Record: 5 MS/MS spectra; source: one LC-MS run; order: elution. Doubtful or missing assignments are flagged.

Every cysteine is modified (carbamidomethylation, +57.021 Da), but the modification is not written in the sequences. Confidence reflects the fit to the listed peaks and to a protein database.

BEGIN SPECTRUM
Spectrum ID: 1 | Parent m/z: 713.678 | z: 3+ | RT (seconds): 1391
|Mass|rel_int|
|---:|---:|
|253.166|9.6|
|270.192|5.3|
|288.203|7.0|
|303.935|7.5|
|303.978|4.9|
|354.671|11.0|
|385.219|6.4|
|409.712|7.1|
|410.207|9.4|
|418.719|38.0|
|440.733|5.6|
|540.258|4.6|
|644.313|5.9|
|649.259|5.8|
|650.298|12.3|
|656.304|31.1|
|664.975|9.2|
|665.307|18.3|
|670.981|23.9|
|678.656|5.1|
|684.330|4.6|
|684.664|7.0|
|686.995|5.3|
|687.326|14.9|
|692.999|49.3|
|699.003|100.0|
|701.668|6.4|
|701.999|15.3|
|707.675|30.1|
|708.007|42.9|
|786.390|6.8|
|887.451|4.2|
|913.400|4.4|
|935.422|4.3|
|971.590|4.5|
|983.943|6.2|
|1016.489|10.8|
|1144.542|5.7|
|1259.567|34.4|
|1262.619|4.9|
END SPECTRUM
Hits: {"IRDQMAATEQDKTPLQQK plus a calcium ion in place of two protons (+37.947 Da), site not determined": 0.40}
Ion assignments: b2-NH3 253.166, b2 270.192, b3 385.219, b5 644.313, b11^2+ 649.259, p-H2O^3+ 707.675, p-NH3^3+ 708.007, b7 786.390, b8 887.451, y16^2+ 935.422, b9 1016.489, b10 1144.542

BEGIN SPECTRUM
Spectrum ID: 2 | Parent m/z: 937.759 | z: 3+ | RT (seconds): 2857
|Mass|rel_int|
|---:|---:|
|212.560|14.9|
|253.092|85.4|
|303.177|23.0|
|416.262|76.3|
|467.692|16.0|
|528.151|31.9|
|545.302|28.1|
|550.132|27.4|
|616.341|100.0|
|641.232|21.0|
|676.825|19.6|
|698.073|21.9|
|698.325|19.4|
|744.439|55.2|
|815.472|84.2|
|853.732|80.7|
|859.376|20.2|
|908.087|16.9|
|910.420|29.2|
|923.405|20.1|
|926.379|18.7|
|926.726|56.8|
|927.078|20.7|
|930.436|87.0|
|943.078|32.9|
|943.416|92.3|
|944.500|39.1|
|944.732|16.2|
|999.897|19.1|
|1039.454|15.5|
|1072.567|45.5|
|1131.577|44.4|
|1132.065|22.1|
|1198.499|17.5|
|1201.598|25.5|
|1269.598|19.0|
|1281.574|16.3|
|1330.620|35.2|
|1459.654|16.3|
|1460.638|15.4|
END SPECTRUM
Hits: {"HDCDLLREQYEEEQEAKAELQR and a sodium ion in place of a proton (+21.982 Da), position not fixed by the fragments": 0.90}
Ion assignments: b2 253.092, y2 303.177, y3 416.262, b4 528.151, y4 545.302, y5 616.341, b5 641.232, y11^2+ 676.825, y6 744.439, y7 815.472, y20^3+ 853.732, b7 910.420, y8 944.500, b8 1039.454, y9 1072.567, b19^2+ 1198.499, y10 1201.598

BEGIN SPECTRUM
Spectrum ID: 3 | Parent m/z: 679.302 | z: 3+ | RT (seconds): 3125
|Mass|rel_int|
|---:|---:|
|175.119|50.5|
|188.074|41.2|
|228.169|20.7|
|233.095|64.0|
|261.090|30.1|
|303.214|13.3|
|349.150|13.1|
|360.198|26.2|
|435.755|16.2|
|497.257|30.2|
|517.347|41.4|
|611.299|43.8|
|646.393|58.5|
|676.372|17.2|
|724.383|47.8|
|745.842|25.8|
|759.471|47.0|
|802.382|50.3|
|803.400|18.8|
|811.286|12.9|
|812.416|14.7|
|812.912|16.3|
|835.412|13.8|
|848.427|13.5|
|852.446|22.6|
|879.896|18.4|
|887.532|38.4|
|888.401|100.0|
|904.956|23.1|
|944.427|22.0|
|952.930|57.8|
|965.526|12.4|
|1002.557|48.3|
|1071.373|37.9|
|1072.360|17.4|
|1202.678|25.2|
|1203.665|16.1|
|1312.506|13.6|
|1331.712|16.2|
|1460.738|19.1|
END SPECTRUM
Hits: {"MEGDLNEMEIQLNHANR, carrying a sodium ion in place of a proton (+21.982 Da) at an undetermined site": 0.90}
Ion assignments: y1 175.119, a2 233.095, b2 261.090, y3 360.198, y4 497.257, y5 611.299, y6 724.383, y12^2+ 745.842, y13^2+ 802.382, y7-NH3 835.412, y7 852.446, y15-NH3^2+ 879.896, y15^2+ 888.401, y16^2+ 952.930, y8 965.526, b9 1071.373, b11 1312.506

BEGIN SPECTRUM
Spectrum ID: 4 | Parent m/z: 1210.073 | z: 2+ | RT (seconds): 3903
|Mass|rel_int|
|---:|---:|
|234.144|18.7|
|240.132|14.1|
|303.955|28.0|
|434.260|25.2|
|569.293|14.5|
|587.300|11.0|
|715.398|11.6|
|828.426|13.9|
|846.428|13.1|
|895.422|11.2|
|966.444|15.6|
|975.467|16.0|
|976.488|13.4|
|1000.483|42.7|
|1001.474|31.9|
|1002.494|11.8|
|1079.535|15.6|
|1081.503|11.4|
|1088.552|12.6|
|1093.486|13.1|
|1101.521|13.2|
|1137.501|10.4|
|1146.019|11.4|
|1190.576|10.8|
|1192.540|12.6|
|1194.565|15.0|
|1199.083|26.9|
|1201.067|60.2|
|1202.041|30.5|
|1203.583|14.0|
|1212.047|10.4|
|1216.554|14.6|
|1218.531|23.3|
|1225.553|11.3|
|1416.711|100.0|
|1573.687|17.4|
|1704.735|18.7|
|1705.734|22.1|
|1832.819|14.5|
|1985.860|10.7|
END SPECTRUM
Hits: unassigned

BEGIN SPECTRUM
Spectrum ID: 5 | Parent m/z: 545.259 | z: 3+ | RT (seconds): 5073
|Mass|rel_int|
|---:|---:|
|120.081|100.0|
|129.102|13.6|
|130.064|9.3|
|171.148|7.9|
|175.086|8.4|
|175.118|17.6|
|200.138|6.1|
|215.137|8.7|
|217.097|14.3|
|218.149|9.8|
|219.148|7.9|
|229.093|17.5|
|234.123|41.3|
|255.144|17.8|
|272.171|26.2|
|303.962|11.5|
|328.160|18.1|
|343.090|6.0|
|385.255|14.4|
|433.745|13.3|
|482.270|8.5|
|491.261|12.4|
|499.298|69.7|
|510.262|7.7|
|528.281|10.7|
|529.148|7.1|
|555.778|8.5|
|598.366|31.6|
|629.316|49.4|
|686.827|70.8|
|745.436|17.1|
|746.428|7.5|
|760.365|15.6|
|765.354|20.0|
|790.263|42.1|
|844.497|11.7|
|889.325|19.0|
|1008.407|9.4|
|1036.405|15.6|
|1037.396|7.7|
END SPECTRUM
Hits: {"NFDFEDVFVNIPR + a sodium ion in place of a proton (+21.982 Da) (site open)": 0.90}
Ion assignments: imm(F) 120.081, y1 175.118, a2 234.123, y2-NH3 255.144, y2 272.171, y3 385.255, y4-NH3 482.270, y4 499.298, y9^2+ 555.778, y5 598.366, y10^2+ 629.316, y11^2+ 686.827, y6 745.436, y12^2+ 760.365, b6 790.263, y7 844.497, b7 889.325, a8 1008.407, b8 1036.405

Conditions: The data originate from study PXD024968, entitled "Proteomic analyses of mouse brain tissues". Sample from Mus musculus. Digestion enzyme: trypsin. Run on Q Exactive HF, fragmented with HCD.